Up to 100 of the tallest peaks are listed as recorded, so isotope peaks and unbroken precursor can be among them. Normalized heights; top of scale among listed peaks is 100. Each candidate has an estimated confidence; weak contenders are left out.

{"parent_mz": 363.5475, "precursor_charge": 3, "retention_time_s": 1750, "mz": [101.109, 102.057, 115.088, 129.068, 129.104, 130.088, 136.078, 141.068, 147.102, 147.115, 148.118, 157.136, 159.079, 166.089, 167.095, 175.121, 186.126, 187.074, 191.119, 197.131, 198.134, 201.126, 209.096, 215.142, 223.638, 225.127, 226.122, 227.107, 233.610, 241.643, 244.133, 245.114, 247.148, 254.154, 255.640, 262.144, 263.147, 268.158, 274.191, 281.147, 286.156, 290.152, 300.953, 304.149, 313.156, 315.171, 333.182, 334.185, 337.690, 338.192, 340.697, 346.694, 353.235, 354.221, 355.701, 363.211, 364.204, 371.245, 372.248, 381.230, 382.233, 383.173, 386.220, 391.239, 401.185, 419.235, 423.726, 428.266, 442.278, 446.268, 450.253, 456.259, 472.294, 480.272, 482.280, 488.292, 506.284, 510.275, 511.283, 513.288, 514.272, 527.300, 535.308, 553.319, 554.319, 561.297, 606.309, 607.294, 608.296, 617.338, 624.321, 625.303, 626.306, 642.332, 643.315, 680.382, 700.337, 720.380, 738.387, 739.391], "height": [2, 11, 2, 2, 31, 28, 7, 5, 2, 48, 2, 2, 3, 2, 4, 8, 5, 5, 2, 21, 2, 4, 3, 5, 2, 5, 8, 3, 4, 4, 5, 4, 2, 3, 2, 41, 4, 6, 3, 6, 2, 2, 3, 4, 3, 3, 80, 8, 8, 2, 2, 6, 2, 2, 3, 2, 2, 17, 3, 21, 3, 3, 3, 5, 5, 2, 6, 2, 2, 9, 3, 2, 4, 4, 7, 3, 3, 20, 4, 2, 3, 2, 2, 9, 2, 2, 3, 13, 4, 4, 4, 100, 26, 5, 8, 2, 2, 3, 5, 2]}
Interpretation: KVYPETPVR
Match confidence: probable
Mods: none; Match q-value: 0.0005; Neutral mass: 1087.621 Da; Order not shown by the fragments: K1-Y3
Explained peaks: y3 at 371.245 | imm E at 102.057 | y1 at 175.121 | imm Y at 136.078 | y3(2+) at 186.126 | b3 at 391.239 | b5 at 617.338 | y4 at 472.294 | y2 at 274.191 | y3+i at 372.248 | b4 at 488.292 | a1 at 101.109 | y6-H2O at 680.382 | y3-H2O at 353.235 | y6-H2O(2+) at 340.697 | y3-NH3 at 354.221

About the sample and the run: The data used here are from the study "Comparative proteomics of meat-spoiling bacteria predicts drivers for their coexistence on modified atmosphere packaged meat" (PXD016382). Recorded for this sample: material: bacterial cells; medium: meat simulation medium; time: exponential growth phase. The protease here was trypsin. Spectra from Q Exactive HF-X, fragmentation method HCD.